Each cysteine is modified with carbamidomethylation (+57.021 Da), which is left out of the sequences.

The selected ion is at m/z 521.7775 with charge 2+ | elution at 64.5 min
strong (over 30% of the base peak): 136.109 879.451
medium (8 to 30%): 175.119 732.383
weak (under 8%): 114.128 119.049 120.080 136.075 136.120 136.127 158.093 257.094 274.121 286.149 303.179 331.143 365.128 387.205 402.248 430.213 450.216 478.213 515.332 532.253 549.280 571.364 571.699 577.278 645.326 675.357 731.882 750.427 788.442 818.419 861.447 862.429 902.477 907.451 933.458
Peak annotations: y8 at 879.451; a1 at 136.109; y7 at 732.383; y1 at 175.119; FGC internal at 365.128; y8-NH3 at 862.429; FGCL internal at 478.213; GCL internal at 331.143; y4 at 402.248; y1-NH3 at 158.093; y5 at 515.332; y3 at 303.179; y6 at 675.357; CL internal at 274.121; y3-NH3 at 286.149; GCLV internal at 430.213; Imm-F at 120.080
Peptide matches:
- [Dimethyl:2H(4)]-MFGCLVAGR [fairly high]
Error: +0.3 ppm | Cleavages seen: 7 of 8 | Protein match: Protein Hikeshi (Hikeshi, Q9DD02) | Location: 1-9 | Protein's organism: Mus musculus | Observed mass: 1041.540 Da | Residues whose order the peaks leave open: A7-G8

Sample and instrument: The sample comes from Mus musculus. The sample was digested using trypsin. Run on LTQ Orbitrap, fragmented with HCD.